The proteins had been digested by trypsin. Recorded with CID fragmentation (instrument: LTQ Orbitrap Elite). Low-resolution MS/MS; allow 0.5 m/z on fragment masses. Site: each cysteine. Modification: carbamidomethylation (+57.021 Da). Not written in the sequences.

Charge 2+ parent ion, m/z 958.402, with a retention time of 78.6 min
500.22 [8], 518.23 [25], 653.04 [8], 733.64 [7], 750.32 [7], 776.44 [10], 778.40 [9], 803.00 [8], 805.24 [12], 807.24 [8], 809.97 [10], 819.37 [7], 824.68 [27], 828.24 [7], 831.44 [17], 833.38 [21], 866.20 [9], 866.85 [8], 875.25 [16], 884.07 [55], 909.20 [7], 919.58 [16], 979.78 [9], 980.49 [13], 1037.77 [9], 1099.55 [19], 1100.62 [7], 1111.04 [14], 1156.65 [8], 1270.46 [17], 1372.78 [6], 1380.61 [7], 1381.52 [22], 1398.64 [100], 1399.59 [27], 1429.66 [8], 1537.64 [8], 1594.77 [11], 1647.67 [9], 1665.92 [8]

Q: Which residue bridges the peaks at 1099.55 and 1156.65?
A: Observed difference: 57.10. Matching residue: glycine (G). Residue mass: 57.02.

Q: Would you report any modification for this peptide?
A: No modification to report.

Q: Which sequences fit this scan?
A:
* MHSMNGFMYGNQPGLTM, confident, 99%

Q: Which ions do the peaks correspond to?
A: 500.22 -> y5-H2O+; 518.23 -> y5+; 805.24 -> b7+; 833.38 -> b15++; 884.07 -> b16++ or y16-H2O++; 980.49 -> y9+; 1099.55 -> b9+; 1100.62 -> b9+ isotope; 1156.65 -> b10+; 1270.46 -> b11+; 1380.61 -> b12-H2O+; 1381.52 -> b12-NH3+; 1398.64 -> b12+; 1399.59 -> b12+ isotope; 1429.66 -> y13+; 1647.67 -> y15+; 1665.92 -> b15+

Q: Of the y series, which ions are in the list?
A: y5, y9, y13 and y15.

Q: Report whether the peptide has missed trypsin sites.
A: Zero.

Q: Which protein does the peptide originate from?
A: Ceruloplasmin (CP, P00450), residues 620 to 636.